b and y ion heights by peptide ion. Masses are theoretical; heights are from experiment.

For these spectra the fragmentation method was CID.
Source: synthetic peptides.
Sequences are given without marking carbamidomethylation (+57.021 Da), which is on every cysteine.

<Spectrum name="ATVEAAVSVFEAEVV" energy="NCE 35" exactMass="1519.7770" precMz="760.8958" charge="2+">
<mz>217.1547 272.1605 346.1973 401.2031 417.2344 472.2402 543.2773 546.2770 642.3457 693.3454 729.3777 792.4138 828.4462 879.4458 975.5146 978.5142 1049.5514 1104.5571 1120.5885 1175.5942 1249.6311 1304.6368 1403.7053</mz>
<I>30 61 30 30 76 91 166 303 802 999 439 121 242 817 182 197 61 76 45 76 212 363 45</I>
<assignment>"y2" "b3" "y3" "b4" "y4" "b5" "b6" "y5" "b7" "y6" "b8" "y7" "b9" "y8" "b10" "y9" "y10" "b11" "y11" "b12" "y12" "b13" "b14"</assignment>
</Spectrum>

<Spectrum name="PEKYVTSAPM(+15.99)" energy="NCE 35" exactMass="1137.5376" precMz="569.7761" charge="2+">
<mz>166.0532 227.1026 263.1060 309.1683 334.1431 355.1976 403.2082 421.1751 438.7267 456.7284 487.2531 518.2609 521.2497 522.2228 617.3293 621.2913 718.3770 784.3546 805.4091 876.4462 912.4495 973.4989 1041.4921</mz>
<I>30 60 999 10 160 110 20 60 20 40 70 120 190 300 420 60 200 60 190 929 90 50 20</I>
<assignment>"y1" "b2" "y2" "b5++" "y3" "b3" "b7++" "y4" "b8++" "y8++" "b9++" "b4" "y9++" "y5" "b5" "y6" "b6" "y7" "b7" "b8" "y8" "b9" "y9"</assignment>
</Spectrum>

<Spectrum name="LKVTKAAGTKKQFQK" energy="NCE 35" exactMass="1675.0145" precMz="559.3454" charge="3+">
<mz>242.1863 341.2547 422.2398 482.7823 499.8215 518.3009 550.2984 553.8195 570.3973 617.8669 627.8983 641.4344 668.3908 678.3933 701.4324 717.9250 765.4617 781.9725 1035.5946</mz>
<I>95 59 12 24 24 36 95 48 24 83 24 24 452 71 48 999 250 95 12</I>
<assignment>"b2" "b3" "y3" "y8++" "b10++" "y9++" "y4" "y10++" "b5" "y11++" "b12++" "b6" "y12++" "y5" "b13++" "y13++" "b14++" "y14++" "y9"</assignment>
</Spectrum>